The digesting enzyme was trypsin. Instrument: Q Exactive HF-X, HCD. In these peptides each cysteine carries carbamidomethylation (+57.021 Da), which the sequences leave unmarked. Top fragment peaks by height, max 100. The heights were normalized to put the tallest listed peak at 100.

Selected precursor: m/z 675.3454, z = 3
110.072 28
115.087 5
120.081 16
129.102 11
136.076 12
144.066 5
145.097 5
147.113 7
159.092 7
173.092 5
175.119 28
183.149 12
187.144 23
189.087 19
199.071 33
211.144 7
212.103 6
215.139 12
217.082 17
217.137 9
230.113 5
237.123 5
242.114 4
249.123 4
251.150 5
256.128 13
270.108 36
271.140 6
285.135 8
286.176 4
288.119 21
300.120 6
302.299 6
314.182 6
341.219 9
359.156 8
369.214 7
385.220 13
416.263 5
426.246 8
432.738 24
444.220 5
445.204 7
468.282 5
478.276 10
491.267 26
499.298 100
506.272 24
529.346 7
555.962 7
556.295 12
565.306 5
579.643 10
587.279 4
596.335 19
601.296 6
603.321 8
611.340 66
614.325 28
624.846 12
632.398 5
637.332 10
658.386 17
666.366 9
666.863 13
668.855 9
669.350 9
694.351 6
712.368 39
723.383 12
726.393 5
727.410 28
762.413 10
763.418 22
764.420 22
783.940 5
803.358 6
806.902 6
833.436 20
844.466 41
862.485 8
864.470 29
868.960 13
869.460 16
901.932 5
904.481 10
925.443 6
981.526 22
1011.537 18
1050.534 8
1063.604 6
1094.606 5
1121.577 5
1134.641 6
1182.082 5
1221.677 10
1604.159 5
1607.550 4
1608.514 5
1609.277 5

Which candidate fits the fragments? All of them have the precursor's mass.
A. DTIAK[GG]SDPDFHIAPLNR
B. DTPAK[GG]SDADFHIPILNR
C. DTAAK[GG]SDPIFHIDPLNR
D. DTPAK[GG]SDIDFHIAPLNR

It's C: DTAAK[GG]SDPIFHIDPLNR.

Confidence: 0.99
Explained peaks:
ion	m/z
y4	499.298
y10(2+)	611.340
y12(2+)	712.368
b3-18	270.108
b2-18	199.071
y7	864.470
y6	727.410
y1	175.119
y5	614.325
imm(H)	110.072
y8(2+)	506.272
y7(2+)	432.738
b3	288.119
y13(2+)	833.436
a2	189.087
y8	1011.537
b2	217.082
imm(F)	120.081
y14(2+) isotope	869.460
y14(2+)	868.960
y3-17	385.220
internal PI-28	183.149
internal PIFHID	723.383
y15(2+)	904.481
y10	1221.677
y14(3+)	579.643
y11(2+) isotope	669.350
y11(2+)	668.855
b4	359.156
y15(3+)	603.321
internal FH	285.135
internal PI	211.144
internal K[GG]SD	445.204
internal AK[GG]	314.182
internal SDP	300.120
b5	601.296
b7	803.358
internal TA-28	145.097
internal TA	173.092
internal HI	251.150